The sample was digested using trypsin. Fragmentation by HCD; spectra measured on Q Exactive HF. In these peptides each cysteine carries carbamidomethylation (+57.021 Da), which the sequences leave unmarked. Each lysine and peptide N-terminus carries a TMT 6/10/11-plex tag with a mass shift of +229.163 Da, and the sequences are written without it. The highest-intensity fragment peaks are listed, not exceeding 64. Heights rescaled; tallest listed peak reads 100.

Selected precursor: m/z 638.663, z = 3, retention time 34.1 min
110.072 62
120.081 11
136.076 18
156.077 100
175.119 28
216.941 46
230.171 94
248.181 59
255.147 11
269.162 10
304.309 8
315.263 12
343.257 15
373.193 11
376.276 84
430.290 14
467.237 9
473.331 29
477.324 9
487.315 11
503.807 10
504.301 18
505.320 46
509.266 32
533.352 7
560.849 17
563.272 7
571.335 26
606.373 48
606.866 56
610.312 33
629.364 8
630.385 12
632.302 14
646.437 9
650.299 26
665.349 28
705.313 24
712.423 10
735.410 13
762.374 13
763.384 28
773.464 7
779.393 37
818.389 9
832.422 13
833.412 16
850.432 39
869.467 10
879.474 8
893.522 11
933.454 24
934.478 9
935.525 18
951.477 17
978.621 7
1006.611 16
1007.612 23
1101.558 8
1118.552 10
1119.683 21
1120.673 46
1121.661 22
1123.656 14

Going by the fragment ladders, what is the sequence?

The precursor is at m/z 638.663, its charge is 3+, and its neutral mass is 1912.967 Da.

y series (read from the C-terminus; start 19.018, water plus a proton):
y1 376.276: +357.258 = K(+229.16)
y2 505.320: +129.044 = E
y3 665.349: +160.029 = C(+57.02)
y4 779.393: +114.044 = N
Taking the last y ion from MH+ leaves 1134.58 = unidentified residues

b ions read from the N-terminal end; the starting point is a proton (1.007):
b 563.272: +562.265 = tentatively M(+15.99) + W, after taking off the terminal +229.16, order unknown
b 650.299: +87.027 = S
b 763.384: +113.085 = L/I
b 850.432: +87.048 = S
b 951.477: +101.045 = T

The complement of y 779.393 lies 184.11 from b 951.477: tentatively A + L/I, order unknown

What the steps support is [562.265 Da]SLST[184.11 Da]NCEK; they leave the rest open. I and L are not distinguished.

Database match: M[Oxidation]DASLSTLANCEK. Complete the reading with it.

[TMT6plex]-M[Oxidation]DA weighs 562.262, for the gap of 562.265.
LA weighs 184.121, for the gap of 184.11.
Calculated mass 1912.964 Da; observed 1912.967 Da.

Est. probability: 99%
Ions assigned: cleaved tag 230.171 | y1 376.276 | y2-H2O 487.315 | y2 505.320 | b3 563.272 | b4-H2O 632.302 | b4 650.299 | y3 665.349 | y4-NH3 762.374 | b5 763.384 | y4 779.393 | b6-H2O 832.422 | y5-NH3 833.412 | b6 850.432 | b7-H2O 933.454 | b7 951.477